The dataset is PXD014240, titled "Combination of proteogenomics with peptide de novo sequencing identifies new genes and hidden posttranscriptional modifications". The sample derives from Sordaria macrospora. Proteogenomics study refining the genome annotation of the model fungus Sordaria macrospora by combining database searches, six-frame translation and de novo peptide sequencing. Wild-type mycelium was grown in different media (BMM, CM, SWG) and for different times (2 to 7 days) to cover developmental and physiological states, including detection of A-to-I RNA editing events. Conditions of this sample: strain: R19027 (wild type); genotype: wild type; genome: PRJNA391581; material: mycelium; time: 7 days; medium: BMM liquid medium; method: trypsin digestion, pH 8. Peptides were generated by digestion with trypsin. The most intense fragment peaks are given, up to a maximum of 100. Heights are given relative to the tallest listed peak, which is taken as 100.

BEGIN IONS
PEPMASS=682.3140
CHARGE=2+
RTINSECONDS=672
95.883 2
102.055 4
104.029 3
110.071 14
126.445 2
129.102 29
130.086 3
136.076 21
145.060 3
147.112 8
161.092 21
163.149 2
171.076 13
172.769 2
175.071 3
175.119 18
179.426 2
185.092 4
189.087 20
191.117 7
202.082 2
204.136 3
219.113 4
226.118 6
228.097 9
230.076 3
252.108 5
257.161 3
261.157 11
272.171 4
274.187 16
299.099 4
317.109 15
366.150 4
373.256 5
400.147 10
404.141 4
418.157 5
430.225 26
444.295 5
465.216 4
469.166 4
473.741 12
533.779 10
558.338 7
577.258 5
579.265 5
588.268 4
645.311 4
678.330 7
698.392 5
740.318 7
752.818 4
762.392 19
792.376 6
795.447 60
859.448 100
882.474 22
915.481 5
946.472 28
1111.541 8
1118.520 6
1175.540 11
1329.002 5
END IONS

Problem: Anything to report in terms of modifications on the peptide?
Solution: Yes. What should be reported: oxidation on M9.

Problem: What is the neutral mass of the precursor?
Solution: Neutral mass = 2 × (m/z − 1.00728) = 1362.613 Da.

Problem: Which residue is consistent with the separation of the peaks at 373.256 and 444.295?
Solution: Peak-to-peak difference 71.039; matches alanine (A), residue mass 71.037.

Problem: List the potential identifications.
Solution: TSGGDSPGM[+15.9949]NAVVR - 0.90

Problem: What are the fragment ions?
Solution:
175.12,y1 +R
274.19,y2 +V
373.26,y3 +V
444.30,y4 +A
558.34,y5 +N
762.39,y7 +GM[+15.9949]
859.45,y8 +P
430.23,y8^2+
946.47,y9 +S
473.74,y9^2+
1118.52,y11 +GD
1175.54,y12 +G
588.27,y12^2+
189.09,b2 +TS
418.16,b5 +GGD
257.16,y2-17
698.39,y7-64
795.45,y8-64
882.47,y9-64
579.27,y12-18^2+
171.08,b2-18
228.10,b3-18
400.15,b5-18
161.09,a2
145.06,internal SG
185.09,internal SP
202.08,internal SGG
230.08,internal GGD
317.11,internal SGGD

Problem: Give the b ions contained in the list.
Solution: b2 and b5.

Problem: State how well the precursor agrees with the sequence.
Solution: The calculated m/z is 682.3172, so the error is -4.6 ppm.